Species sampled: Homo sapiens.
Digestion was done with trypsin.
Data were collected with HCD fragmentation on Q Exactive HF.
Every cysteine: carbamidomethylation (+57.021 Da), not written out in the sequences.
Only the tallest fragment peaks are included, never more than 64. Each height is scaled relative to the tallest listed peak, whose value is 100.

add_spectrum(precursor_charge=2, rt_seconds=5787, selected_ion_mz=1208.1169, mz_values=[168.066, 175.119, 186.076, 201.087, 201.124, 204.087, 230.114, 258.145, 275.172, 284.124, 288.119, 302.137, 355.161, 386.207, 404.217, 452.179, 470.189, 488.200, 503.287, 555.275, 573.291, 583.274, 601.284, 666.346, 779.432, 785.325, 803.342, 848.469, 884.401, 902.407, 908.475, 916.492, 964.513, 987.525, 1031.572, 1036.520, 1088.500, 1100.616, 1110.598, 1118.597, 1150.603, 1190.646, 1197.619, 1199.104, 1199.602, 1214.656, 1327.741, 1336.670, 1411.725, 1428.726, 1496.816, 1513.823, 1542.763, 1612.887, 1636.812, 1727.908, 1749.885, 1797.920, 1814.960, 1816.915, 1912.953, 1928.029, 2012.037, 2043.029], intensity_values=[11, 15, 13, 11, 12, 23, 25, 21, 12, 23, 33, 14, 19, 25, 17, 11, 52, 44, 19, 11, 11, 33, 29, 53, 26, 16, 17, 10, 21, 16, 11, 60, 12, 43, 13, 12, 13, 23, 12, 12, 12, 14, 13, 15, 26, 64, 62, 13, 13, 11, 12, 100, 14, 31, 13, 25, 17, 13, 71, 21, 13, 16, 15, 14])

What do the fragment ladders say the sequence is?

The 2+ precursor at m/z 1208.1169 corresponds to a neutral mass of 2414.219 Da.

y series, reading in from the C-terminus, initial value water plus a proton (19.018):
y2 275.172: +256.154 = a gap that fits K + Q (order open)
y3 404.217: +129.045 = E
y4 503.287: +99.070 = V
y5 666.346: +163.059 = Y
y6 779.432: +113.086 = L/I
y7 916.492: +137.060 = H
y8 987.525: +71.033 = A
y9 1100.616: +113.091 = L/I
y10 1214.656: +114.040 = N
y11 1327.741: +113.085 = L/I
y12 1513.823: +186.082 = W
y13 1612.887: +99.064 = V
y14 1727.908: +115.021 = D
y15 1814.960: +87.052 = S
y16 1928.029: +113.069 = L/I
From the final y ion to the full peptide (MH+): 487.20 = a gap, left open

b series from the N-terminal end, starting value H+ (1.007):
b2 201.087: +200.080 = a gap that fits A + E (order open)
b3 302.137: +101.050 = T
b(n) 488.200: +186.063 = a gap that fits W, or A + D, or E + G (order open)
b(n) 601.284: +113.084 = L/I
b(n) 803.342: +202.058 = a gap that fits A + M, or D + S (order open)
b(n) 902.407: +99.065 = V
b(n) 1088.500: +186.093 = W
b(n) 1428.726: +340.226 = a gap, left open
b(n) 1636.812: +208.086 = a gap that fits A + H (order open)
b(n) 1749.885: +113.073 = L/I
b(n) 1912.953: +163.068 = Y
b(n) 2012.037: +99.084 = V
What is left from the last b ion to MH+ less water: 385.18 = a gap, left open

So far the sequence reads [200.080 Da]T[186.063 Da]LSDVWLNLAHLYVE[256.154 Da], with masses in place of the unread parts. L is written for L/I.

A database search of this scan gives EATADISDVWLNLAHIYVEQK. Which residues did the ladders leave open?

EA accounts for the 200.080 gap (calc. 200.080).
AD accounts for the 186.063 gap (calc. 186.064).
QK accounts for the 256.154 gap (calc. 256.154).
The peptide's calculated mass is 2414.212 Da.

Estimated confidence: secure, 99%
Peak identities:
201.09 → b2
201.12 → int IS
258.15 → y2-NH3
275.17 → y2
284.12 → b3-H2O
288.12 → int TAD
302.14 → b3
355.16 → b4-H2O
386.21 → y3-H2O
404.22 → y3
470.19 → b5-H2O
488.20 → b5
503.29 → y4
573.29 → a6
583.27 → b6-H2O
601.28 → b6
666.35 → y5
779.43 → y6
785.33 → b8-H2O
803.34 → b8
884.40 → b9-H2O
902.41 → b9
916.49 → y7
964.51 → y16++
987.53 → y8
1088.50 → b10
1100.62 → y9
1197.62 → y10-NH3
1199.10 → prec-H2O++
1199.60 → prec-NH3++
1214.66 → y10
1327.74 → y11
1428.73 → b13
1496.82 → y12-NH3
1513.82 → y12
1612.89 → y13
1636.81 → b15
1727.91 → y14
1749.89 → b16
1797.92 → y15-NH3
1814.96 → y15
1912.95 → b17
1928.03 → y16
2012.04 → b18
2043.03 → y17